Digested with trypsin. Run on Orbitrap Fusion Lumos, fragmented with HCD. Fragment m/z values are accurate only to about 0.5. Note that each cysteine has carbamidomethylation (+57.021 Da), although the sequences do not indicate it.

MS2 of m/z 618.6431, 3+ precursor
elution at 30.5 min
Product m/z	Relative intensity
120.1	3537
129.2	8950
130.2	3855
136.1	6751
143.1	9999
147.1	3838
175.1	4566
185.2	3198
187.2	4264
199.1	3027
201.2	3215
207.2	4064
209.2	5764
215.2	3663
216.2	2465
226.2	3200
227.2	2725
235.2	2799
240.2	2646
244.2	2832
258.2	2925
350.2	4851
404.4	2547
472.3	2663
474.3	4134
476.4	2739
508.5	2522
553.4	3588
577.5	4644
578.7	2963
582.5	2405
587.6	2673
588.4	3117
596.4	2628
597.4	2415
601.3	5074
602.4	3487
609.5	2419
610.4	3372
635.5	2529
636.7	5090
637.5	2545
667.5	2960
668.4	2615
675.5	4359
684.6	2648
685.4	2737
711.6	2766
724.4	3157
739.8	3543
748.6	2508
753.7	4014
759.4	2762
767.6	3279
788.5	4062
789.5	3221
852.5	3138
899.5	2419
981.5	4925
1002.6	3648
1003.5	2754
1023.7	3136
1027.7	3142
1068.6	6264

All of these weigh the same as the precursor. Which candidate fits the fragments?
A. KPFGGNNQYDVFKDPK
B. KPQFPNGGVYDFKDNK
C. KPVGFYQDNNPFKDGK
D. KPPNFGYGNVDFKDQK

Choice A (KPFGGNNQYDVFKDPK). The b and y ions that match come to 9 for A, 5 for B, 3 for C and 4 for D.

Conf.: 98%
Fragment matches: 129.2 -> y(1)-H2O, 136.1 -> immonium Y, 601.3 -> b(6), 187.2 -> b(3)(2+), 147.1 -> y(1), 120.1 -> immonium F, 226.2 -> b(2), 244.2 -> y(2), 684.6 -> y(11)(2+) or b(12)(2+), 748.6 -> b(13)(2+)